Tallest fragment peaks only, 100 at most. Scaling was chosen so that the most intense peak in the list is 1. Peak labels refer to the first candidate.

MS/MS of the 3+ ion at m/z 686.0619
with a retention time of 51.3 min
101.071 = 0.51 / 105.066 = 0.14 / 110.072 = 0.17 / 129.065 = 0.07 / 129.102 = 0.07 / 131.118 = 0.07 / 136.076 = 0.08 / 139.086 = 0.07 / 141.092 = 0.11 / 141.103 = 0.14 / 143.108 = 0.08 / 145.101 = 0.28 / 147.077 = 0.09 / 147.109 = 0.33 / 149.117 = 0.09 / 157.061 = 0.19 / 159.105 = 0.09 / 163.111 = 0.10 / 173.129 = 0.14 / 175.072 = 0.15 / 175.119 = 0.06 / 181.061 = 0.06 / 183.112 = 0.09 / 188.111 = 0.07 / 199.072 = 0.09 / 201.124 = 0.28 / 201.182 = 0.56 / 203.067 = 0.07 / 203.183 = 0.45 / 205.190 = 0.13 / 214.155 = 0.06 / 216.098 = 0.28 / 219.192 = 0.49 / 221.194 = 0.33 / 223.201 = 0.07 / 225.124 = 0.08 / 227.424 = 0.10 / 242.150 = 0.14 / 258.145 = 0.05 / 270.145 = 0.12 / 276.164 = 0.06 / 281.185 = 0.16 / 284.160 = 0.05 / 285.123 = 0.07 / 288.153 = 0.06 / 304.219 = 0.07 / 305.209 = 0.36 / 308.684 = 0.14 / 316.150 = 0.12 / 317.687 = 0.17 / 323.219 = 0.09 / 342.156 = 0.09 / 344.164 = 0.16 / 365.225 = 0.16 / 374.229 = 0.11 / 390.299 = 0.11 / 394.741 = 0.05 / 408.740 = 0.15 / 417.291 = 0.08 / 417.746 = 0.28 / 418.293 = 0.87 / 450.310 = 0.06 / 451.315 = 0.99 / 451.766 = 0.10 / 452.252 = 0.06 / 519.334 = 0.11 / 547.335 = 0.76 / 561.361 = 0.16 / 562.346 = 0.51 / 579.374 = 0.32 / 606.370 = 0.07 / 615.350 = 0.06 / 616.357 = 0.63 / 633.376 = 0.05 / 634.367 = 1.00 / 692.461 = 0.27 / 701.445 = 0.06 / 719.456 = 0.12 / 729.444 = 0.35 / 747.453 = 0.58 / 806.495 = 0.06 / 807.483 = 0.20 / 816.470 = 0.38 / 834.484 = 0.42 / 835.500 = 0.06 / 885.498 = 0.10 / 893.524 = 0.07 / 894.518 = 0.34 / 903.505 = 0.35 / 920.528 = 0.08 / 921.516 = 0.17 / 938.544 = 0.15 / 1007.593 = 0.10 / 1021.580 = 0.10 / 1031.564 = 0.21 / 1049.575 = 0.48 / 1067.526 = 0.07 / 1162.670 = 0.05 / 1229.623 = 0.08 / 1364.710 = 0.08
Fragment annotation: 634.37 [b3], 451.32 [y1], 418.29 [b1], 547.34 [b2], 616.36 [b3-H2O], 747.45 [b4], 101.07 [imm Q], 562.35 [y2-NH3], 1049.58 [b7], 834.48 [b5], 816.47 [b5-H2O], 305.21 [whole tag], 903.51 [b6-H2O], 729.44 [b4-H2O], 579.37 [y2], 216.10 [internal SQ], 201.12 [internal SL], 692.46 [y3], 1031.56 [b7-H2O], 157.06 [internal SS-H2O], 921.52 [b6], 561.36 [y2-H2O], 175.07 [internal SS], 242.15 [internal QL], 173.13 [internal SL-CO], 719.46 [a4], 270.15 [internal SLS-H2O], 519.33 [a2], 390.30 [a1], 1021.58 [a7], 183.11 [internal SL-H2O], 147.08 [internal SS-CO], 606.37 [a3], 893.52 [y5], 288.15 [internal SLS], 806.50 [y4], 214.16 [internal QL-CO], 1162.67 [b8]
Proposed peptides:
#1 (+304.21)-IESLSSQLSNLQK(+304.21) as its M+1 isotope (probable, 90%)
Formula: C75[13C]14H155N23[15N]2O29
Intensity explained: 59%
Cleavages seen: 12 of 12

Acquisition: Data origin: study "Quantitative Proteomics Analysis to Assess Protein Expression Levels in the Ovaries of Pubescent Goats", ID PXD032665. Sample species: Capra hircus. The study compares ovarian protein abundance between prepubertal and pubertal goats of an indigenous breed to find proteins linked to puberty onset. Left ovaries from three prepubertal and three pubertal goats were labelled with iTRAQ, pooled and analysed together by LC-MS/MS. Conditions of this sample: strain: Anhui white goat; material: ovary; itraq mix: prepubertal and pubertal ovaries. Peptides were generated by digestion with trypsin. Instrument = Q Exactive HF.